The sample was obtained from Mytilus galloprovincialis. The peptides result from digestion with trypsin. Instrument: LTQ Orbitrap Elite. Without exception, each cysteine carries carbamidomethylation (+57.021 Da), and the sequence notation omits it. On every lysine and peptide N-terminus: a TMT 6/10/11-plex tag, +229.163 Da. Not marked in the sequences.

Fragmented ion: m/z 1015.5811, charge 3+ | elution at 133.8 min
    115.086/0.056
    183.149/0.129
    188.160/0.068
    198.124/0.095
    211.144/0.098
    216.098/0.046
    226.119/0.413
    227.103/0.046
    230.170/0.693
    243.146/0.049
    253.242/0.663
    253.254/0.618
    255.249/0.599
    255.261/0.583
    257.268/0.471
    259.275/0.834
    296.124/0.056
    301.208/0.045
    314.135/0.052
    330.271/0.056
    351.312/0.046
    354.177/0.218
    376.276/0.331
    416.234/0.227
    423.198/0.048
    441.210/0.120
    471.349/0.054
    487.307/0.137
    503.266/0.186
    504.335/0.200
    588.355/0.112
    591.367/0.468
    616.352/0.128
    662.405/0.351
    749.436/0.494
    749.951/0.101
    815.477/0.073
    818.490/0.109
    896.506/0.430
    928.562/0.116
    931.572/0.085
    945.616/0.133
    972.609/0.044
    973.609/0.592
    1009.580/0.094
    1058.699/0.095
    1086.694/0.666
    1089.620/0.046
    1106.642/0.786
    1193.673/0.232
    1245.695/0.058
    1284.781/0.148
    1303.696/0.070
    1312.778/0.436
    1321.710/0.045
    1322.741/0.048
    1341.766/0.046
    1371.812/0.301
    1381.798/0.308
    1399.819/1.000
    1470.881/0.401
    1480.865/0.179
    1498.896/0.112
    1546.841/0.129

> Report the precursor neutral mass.
From (m/z − 1.00728) × 3 we get 3043.721 Da.

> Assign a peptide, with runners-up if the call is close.
1) ADSIKLPESVPQQSPLFSASQK	0.99

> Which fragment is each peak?
183.149 internal-LP-CO; 198.124 internal-PQ-CO; 211.144 internal-LP; 216.098 internal-QS; 226.119 internal-PQ; 227.103 internal-PE; 230.170 whole tag; 296.124 internal-PES-H2O; 301.208 b1; 314.135 internal-PES; 354.177 internal-PQQ; 376.276 y1; 416.234 b2; 441.210 internal-PQQS; 471.349 internal-IK; 487.307 b5++; 503.266 b3; 504.335 y2; 588.355 a4; 591.367 y3; 616.352 b4; 662.405 y4; 749.436 y5; 749.951 b10++; 896.506 y6; 945.616 a5; 973.609 b5; 1009.580 y7; 1058.699 a6; 1086.694 b6; 1089.620 y8-NH3; 1106.642 y8; 1193.673 y9; 1312.778 b8; 1381.798 b9-H2O; 1399.819 b9; 1480.865 b10-H2O; 1498.896 b10; 1546.841 y12

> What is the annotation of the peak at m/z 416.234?
The peak at m/z 416.234 is b2: the first 2 residues (AD), charge 1+.

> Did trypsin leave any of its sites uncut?
Missed cleavages: 1; C-terminal to K5.